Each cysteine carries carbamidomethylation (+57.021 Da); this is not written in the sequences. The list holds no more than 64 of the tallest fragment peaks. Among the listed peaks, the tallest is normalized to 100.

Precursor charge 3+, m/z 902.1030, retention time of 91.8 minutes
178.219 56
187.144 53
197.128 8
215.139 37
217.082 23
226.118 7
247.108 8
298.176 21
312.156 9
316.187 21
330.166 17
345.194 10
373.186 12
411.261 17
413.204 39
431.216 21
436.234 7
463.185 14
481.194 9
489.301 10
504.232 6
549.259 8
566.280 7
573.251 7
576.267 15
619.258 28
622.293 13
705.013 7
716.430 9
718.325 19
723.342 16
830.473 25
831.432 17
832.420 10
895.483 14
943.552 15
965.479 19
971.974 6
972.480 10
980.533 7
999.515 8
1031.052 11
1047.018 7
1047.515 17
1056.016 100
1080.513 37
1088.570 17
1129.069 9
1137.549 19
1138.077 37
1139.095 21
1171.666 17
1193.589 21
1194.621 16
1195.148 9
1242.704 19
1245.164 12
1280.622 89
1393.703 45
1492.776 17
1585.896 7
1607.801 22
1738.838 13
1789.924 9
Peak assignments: 436.23 is y3 +NFR; 622.29 is y5 +GE; 723.34 is y6 +T; 965.48 is y7 +K(gg); 1080.51 is y8 +D; 1193.59 is y9 +I; 1280.62 is y10 +S; 1393.70 is y11 +I; 1492.78 is y12 +V; 1607.80 is y13 +D; 1738.84 is y14 +M; 971.97 is y16²⁺ +GF; 1056.02 is y18²⁺ +PA; 1137.55 is y19²⁺ +Y; 217.08 is b2 +TD; 330.17 is b3 +I; 431.22 is b4 +T; 1047.02 is y18-H2O²⁺; 312.16 is b3-H2O; 413.20 is b4-H2O; 576.27 is b5-H2O; 187.14 is int. IT-CO; 197.13 is int. IT-H2O; 215.14 is int. IT; 226.12 is int. PAG; 373.19 is int. PAGF; 619.26 is int. PAGFMD; 972.48 is y16²⁺+i; 1047.52 is y18-H2O²⁺+i
Candidates, best first:
1) TDITYPAGFMDVISIDK(gg)TGENFR, probability 0.99
Explained intensity: 59%
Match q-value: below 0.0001
Protein match: Small ribosomal subunit protein eS4, X isoform (RPS4X, P62701)
Species: Homo sapiens
Observed mass: 2703.287 Da

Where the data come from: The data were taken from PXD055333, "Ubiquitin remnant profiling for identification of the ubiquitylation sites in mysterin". This one is from Homo sapiens. Recorded for this sample: strain: HEK293T; material: cells; genotype: mysterin RZ finger mutant (H4509A) overexpression; extract: K-ε-GG ubiquitin remnant peptide enrichment. Digestion of the proteins employed trypsin. Spectra were acquired by HCD fragmentation; the instrument was Orbitrap Fusion Lumos.